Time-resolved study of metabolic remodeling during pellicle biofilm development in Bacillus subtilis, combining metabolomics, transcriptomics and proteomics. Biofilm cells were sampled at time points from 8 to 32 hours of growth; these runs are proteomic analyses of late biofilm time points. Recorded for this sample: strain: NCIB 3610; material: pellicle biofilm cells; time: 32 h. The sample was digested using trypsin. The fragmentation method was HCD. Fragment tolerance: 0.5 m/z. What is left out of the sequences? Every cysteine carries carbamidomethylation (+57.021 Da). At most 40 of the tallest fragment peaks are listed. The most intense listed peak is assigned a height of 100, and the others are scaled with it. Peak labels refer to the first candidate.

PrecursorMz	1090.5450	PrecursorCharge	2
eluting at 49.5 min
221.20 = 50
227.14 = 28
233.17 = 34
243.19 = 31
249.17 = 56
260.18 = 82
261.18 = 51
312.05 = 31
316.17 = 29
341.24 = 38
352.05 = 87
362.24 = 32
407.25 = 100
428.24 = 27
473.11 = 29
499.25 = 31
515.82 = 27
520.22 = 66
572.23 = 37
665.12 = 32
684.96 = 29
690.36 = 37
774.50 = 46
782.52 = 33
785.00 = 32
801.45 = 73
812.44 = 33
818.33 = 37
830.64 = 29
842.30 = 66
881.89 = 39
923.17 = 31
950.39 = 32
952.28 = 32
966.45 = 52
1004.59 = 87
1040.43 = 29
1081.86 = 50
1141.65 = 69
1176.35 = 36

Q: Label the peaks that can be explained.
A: 260.18 = y2 +LK | 407.25 = y3 +F | 520.22 = y4 +L | 690.36 = y6 +GI | 818.33 = y8 +GA | 1004.59 = y10 +GE | 1141.65 = y11 +H | 923.17 = y18++ | 966.45 = y19++ +S | 1040.43 = y20++ +F | 249.17 = b2 +TF | 1176.35 = b11 | 774.50 = b16++ | 950.39 = b9-H2O | 221.20 = a2 | 1081.86 = precursor-H2O++

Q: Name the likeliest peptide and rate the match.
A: TFSNQADGFAHGEGAGILFLK, probability 99%

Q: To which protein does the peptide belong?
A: Polyketide synthase PksN (pksN, O31782), residues 2800 to 2820.

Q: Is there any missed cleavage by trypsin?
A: No.

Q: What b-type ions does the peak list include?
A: b2, b11 and b16.